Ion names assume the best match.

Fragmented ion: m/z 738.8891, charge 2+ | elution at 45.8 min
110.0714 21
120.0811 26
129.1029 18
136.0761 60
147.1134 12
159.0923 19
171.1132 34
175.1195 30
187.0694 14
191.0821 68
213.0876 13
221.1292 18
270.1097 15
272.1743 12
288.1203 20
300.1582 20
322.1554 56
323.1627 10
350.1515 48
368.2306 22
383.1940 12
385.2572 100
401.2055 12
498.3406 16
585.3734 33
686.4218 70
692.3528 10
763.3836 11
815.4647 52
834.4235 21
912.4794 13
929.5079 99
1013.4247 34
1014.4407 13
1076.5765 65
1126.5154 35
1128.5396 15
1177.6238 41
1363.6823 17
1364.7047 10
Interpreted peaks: 120.0811 imm(F); 171.1132 b2; 175.1195 y1; 270.1097 internal-GET-18; 288.1203 internal-GET; 300.1582 b3; 368.2306 y3-17; 383.1940 b4-18; 385.2572 y3; 401.2055 b4; 498.3406 y4; 585.3734 y5; 686.4218 y6; 815.4647 y7; 912.4794 y8-17; 929.5079 y8; 1076.5765 y9; 1177.6238 y10; 1363.6823 y12
Hits:
1) LGETFNETSIPLR (99%)
PTMs: none; Elemental formula: C65H105N17O22; Mass error: +1.1 ppm; Intensity explained: 57%; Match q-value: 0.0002; Precursor neutral mass: 1475.764 Da

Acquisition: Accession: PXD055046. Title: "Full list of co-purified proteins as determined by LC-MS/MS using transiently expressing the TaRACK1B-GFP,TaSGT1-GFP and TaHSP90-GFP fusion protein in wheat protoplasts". The specimen is from Triticum aestivum. Experimental condition: material: protoplasts; genotype: transient expression of TaSGT1-GFP; treatment: bait TaSGT1-GFP; time: 16 h after transfection; extract: immunoprecipitation eluate. The proteins had been digested by trypsin. Peptide fragmentation: HCD.